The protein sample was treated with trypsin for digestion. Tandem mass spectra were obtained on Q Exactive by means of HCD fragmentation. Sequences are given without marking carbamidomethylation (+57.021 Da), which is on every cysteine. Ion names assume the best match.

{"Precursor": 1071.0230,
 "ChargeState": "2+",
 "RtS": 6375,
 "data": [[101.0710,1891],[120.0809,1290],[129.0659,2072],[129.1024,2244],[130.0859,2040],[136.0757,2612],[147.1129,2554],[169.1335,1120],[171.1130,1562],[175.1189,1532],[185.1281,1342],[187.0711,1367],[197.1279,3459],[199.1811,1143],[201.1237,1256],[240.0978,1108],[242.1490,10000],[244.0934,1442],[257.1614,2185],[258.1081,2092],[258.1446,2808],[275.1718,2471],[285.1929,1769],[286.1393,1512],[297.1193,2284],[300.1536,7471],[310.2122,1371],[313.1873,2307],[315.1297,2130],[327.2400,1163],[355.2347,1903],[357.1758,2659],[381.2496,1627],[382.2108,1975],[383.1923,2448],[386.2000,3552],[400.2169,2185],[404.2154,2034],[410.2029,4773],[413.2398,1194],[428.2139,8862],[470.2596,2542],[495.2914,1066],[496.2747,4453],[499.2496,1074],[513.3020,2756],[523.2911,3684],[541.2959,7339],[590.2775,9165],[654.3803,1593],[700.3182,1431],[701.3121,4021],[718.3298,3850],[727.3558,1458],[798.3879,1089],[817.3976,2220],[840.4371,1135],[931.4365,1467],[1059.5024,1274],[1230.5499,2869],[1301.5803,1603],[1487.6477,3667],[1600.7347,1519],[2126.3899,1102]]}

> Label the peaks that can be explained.
101.0710 [a2], 129.0659 [b2], 129.1024 [y1-H2O], 130.0859 [y1-NH3], 147.1129 [y1], 171.1130 [int LG], 185.1281 [int AL], 187.0711 [int AD], 240.0978 [int EQ-H2O], 242.1490 [b3], 257.1614 [y2-H2O], 258.1081 [int EQ], 258.1446 [y2-NH3], 275.1718 [y2], 285.1929 [a4], 297.1193 [int QGE-H2O], 300.1536 [int LAD], 313.1873 [b4], 315.1297 [int QGE], 386.2000 [y3-H2O], 400.2169 [a5], 404.2154 [y3], 410.2029 [b5-H2O], 413.2398 [int LADI], 428.2139 [b5], 513.3020 [a6], 523.2911 [b6-H2O], 541.2959 [b6], 590.2775 [y5], 654.3803 [b7], 700.3182 [y6-H2O], 701.3121 [y6-NH3], 718.3298 [y6], 817.3976 [y7], 840.4371 [b9], 931.4365 [y8], 1059.5024 [y9], 1230.5499 [y11], 1487.6477 [y14], 1600.7347 [y15]

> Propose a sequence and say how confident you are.
GALADILGEAGNQNVQGEEQK
Conf.: firm, 99%

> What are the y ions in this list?
y1, y2, y3, y5, y6, y7, y8, y9, y11, y14 and y15.

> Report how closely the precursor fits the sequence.
Calc. m/z 1071.0271, error -3.8 ppm.

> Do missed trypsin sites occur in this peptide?
Zero missed sites.

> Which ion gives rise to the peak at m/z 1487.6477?
m/z 1487.6477 corresponds to y14, i.e. the last 14 residues (GEAGNQNVQGEEQK), charge 1+.